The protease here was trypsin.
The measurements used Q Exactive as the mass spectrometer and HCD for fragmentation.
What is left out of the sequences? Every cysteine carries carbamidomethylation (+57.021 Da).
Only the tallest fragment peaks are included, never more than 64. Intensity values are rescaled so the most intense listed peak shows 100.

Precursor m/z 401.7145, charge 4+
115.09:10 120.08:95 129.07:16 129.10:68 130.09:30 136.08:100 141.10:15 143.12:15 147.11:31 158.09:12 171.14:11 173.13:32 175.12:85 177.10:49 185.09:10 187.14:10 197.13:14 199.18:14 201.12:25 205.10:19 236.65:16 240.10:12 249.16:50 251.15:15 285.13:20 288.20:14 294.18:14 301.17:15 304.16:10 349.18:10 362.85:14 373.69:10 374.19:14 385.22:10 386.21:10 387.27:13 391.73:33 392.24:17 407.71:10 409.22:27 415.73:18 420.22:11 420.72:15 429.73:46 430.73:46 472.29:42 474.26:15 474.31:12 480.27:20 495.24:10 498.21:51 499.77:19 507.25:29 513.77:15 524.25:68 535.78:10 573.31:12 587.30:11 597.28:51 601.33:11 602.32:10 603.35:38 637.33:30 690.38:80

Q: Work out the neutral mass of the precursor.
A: That works out to 1602.829 Da: (m/z − 1.00728) × 4.

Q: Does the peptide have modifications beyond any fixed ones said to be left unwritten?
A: No, there is none to report.

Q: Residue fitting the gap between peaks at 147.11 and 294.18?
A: Here the gap is 147.07, a match for phenylalanine (F) with its residue mass of 147.07.

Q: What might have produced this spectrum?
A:
- RLDRETSPAFHFK	near certain

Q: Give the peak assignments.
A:
imm F 120.08
y1-H2O 129.10
y1-NH3 130.09
y1 147.11
y2 294.18
b3 385.22
b6++ 386.21
b7-H2O++ 420.72
b7++ 429.73
b9++ 513.77
b10++ 587.30

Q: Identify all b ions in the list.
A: b3, b6, b7, b9 and b10.

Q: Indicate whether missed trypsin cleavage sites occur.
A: 2 (after R1 and R4).